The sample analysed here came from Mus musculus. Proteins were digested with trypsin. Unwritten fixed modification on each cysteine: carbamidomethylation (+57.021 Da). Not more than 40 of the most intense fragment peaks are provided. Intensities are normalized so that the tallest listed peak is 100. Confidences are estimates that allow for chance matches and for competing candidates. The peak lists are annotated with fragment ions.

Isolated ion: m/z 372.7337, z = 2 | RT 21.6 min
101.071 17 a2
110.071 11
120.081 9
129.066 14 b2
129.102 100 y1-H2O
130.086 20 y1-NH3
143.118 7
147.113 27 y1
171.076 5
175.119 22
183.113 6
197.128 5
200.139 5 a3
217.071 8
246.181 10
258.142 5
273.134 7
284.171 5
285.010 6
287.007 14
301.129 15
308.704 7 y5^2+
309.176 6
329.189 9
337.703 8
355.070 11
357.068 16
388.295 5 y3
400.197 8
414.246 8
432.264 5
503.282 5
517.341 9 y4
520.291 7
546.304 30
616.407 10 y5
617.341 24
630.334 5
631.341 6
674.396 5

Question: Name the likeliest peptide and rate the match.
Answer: GAVELKK (fairly confident, 95%)

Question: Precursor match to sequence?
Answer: By calculation the m/z is 372.7343, which means an error of -1.7 ppm.